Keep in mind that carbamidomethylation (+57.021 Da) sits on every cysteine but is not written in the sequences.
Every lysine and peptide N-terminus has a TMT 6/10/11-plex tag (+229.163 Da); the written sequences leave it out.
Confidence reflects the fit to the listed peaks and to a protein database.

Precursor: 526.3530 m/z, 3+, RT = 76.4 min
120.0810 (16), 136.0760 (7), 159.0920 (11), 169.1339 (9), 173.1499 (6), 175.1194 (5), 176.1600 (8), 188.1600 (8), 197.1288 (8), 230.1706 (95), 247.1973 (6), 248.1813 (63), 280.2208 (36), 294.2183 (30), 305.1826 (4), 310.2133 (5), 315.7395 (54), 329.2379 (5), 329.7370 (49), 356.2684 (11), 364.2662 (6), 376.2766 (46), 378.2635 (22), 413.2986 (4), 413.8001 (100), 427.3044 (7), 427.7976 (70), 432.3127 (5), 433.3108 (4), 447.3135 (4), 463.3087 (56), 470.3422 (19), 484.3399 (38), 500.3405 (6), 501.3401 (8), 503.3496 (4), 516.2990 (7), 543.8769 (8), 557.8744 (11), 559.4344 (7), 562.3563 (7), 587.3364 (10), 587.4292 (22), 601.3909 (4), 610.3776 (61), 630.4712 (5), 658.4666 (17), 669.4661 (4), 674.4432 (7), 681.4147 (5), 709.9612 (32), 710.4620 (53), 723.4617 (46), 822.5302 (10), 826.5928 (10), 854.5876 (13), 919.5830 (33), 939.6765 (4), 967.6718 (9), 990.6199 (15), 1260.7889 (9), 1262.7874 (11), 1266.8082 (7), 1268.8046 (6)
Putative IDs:
- KAPVLFSK	99%
Modifications: only the fixed ones; Formula: C67[13C]12H132N13[15N]3O16; Calculated mass: 1576.0321 Da; Explained intensity: 56%; Cleavages seen: 7 of 7; From protein: NAD(P) transhydrogenase, mitochondrial (Nnt, Q61941); Protein positions: 324-331; Measured neutral mass: 1576.037 Da
Fragment assignments: y1 +K at 376.2766, y2 +S at 463.3087, y3 +F at 610.3776, y4 +L at 723.4617, y5 +V at 822.5302, y6 +P at 919.5830, y7 +A at 990.6199, b1 +K at 587.4292, b1 2+ at 294.2183, b2 +A at 658.4666, b2 2+ at 329.7370, b3 2+ +P at 378.2635, b4 +V at 854.5876, b4 2+ at 427.7976, b5 +L at 967.6718, b5 2+ at 484.3399, b6 2+ +F at 557.8744, b7 2+ +S at 601.3909, a1 at 559.4344, a2 at 630.4712, a4 at 826.5928, a5 at 939.6765, PV-CO internal at 169.1339, PV internal at 197.1288, PVL internal at 310.2133, imm F at 120.0810, tag ion at 230.1706

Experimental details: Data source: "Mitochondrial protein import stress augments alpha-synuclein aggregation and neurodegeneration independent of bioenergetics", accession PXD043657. Taxonomy: Mus musculus. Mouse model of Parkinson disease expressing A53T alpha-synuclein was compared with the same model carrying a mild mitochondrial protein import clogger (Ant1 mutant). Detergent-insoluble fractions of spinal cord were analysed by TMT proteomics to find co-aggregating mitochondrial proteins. Recorded for this sample: material: spinal cord, Triton X-100 insoluble fraction; extract: 0.5% Triton X-100 insoluble fraction. Digestion was done with trypsin. Tandem mass spectra were obtained on Orbitrap Fusion Lumos.